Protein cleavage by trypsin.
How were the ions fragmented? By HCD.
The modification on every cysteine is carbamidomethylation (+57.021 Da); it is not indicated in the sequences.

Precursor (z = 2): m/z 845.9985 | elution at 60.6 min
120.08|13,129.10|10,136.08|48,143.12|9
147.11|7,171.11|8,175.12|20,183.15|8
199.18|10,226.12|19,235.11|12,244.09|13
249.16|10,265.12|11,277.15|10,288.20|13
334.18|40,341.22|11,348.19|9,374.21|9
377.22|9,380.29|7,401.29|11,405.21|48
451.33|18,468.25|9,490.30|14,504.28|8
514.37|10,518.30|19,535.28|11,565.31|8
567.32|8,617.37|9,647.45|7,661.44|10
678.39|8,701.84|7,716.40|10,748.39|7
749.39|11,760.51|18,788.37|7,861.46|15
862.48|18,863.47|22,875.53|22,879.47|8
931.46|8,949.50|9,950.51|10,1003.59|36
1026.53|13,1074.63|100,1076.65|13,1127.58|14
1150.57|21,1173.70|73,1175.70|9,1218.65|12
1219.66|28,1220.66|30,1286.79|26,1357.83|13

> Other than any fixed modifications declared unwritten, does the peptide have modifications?
No, there is none to report.

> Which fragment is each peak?
imm F (120.08); imm Y (136.08); a2 (143.12); b2 (171.11); y1 (175.12); YA internal (235.11); QD internal (244.09); IY-CO internal (249.16); IY internal (277.15); y2 (288.20); b3 (334.18); IYA internal (348.19); a4 (377.22); y3 (401.29); b4 (405.21); a5 (490.30); y4 (514.37); b5 (518.30); b6 (617.37); y5 (661.44); y6 (760.51); y7 (875.53); y8 (1003.59); y9 (1074.63); y10 (1173.70); y11 (1286.79); y12 (1357.83)

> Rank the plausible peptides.
GIYALVAQDVFLLLR
Confidence: 99%
Other possibilities: none close

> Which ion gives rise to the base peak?
The signal at m/z 1074.63 is annotated y9: the last 9 residues (AQDVFLLLR), charge 1+.